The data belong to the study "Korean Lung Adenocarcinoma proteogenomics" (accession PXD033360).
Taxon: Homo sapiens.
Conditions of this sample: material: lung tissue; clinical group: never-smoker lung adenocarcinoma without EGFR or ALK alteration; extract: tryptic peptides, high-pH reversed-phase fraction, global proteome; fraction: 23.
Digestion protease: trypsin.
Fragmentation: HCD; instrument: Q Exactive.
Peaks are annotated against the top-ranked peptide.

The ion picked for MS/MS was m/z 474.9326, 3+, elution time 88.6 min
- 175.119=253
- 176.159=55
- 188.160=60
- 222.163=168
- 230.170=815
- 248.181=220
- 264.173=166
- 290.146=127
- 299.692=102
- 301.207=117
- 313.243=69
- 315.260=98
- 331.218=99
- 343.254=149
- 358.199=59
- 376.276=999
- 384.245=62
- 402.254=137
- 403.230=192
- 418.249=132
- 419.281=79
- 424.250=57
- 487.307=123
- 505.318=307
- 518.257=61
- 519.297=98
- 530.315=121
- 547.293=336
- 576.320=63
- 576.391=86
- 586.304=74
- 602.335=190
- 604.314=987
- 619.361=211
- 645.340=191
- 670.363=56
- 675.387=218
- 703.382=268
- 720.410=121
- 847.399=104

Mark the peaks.
376.28 is y1 +K[TMT6plex], 505.32 is y2 +E, 619.36 is y3 +N, 720.41 is y4 +T, 331.22 is b1 +[TMT6plex]-T, 418.25 is b2 +S, 547.29 is b3 +E, 604.31 is b4 +G, 703.38 is b5 +V, 487.31 is y2-H2O, 602.34 is y3-NH3, 586.30 is b4-H2O, 519.30 is a3, 576.32 is a4, 675.39 is a5, 230.17 is intact tag

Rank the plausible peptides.
[TMT6plex]-TSEGVTNEK[TMT6plex] (very strong)

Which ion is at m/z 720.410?
m/z 720.410 corresponds to y4, i.e. the last 4 residues (TNEK), charge 1+.

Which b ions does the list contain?
b1, b2, b3, b4 and b5.

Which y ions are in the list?
y1, y2, y3 and y4.

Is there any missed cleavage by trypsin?
No site was missed.